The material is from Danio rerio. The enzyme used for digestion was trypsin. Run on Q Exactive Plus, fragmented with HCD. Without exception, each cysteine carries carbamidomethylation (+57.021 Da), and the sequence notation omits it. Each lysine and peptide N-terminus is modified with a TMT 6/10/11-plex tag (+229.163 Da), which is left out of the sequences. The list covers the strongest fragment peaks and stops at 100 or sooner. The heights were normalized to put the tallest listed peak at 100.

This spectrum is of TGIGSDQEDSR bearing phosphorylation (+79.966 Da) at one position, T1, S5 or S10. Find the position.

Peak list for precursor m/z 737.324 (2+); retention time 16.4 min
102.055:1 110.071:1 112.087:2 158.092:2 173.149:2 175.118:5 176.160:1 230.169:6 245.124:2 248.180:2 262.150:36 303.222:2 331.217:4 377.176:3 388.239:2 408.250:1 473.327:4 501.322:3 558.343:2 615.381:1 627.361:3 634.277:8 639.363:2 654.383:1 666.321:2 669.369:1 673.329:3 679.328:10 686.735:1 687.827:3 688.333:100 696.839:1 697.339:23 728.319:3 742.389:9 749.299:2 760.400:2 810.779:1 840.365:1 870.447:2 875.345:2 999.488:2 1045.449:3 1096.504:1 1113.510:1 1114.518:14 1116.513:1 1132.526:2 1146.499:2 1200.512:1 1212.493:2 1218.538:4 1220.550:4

Modification site S5, peptide TGIGS[+79.9663]DQEDSR. The assignment to S5 agrees with b1 at 331.217, b2 at 388.239 and b3 at 501.322, while the assignment to T1 does not. For y2 at 262.150, y3 at 377.176 and y5 at 634.277, S5 gives a match and placement on S10 gives none.

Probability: 0.99
Fragment assignments: 102.06 (immonium E), 112.09 (immonium R-17), 158.09 (y1-17), 175.12 (y1), 230.17 (cleaved tag), 245.12 (y2-17), 262.15 (y2), 303.22 (a1), 331.22 (b1), 377.18 (y3), 388.24 (b2), 473.33 (a3), 501.32 (b3), 558.34 (b4), 627.36 (b5-98), 634.28 (y5), 688.33 (p-98(2+)), 728.32 (p-18(2+)), 742.39 (b6-98), 749.30 (y6), 840.37 (b6), 870.45 (b7-98), 875.35 (y8-98), 999.49 (b8-98), 1045.45 (y10-98), 1114.52 (b9-98), 1212.49 (b9)